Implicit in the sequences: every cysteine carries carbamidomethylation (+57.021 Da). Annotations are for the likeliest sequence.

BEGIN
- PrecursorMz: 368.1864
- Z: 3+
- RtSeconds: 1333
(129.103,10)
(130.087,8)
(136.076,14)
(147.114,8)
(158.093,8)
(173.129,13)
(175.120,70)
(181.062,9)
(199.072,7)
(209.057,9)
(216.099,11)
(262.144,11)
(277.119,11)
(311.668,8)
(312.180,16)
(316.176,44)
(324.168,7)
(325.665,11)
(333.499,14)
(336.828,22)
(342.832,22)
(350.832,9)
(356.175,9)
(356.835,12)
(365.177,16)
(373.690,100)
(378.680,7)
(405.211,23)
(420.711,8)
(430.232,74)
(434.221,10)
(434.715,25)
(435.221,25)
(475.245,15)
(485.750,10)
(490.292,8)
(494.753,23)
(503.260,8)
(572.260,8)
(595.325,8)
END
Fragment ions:
175.12  y1 +R
312.18  y2 +H
475.25  y3 +Y
316.18  y4^2 +R
373.69  y5^2 +D
430.23  y6^2 +L
494.75  y7^2 +E
158.09  y1-NH3
365.18  y5-NH3^2
485.75  y7-H2O^2
216.10  a2
572.26  internal-DRYH
136.08  immonium Y
Likeliest peptide: NELDRYHR (almost certain)
Mass error: +5.3 ppm | Intensity explained: 56% | Bonds covered: 7 of 7 | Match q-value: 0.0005 | Source protein: Filensin (BFSP1, Q12934) | Position in protein: 304-311 | Taxon: Homo sapiens | Neutral mass: 1101.537 Da | Residues whose order the peaks leave open: none

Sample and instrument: Organism of origin: Homo sapiens. Conditions of this sample: material: lens fiber cells; extract: urea-insoluble fraction; lens region: outer nucleus. The sample was digested using trypsin. Fragmentation by HCD; spectra measured on Q Exactive.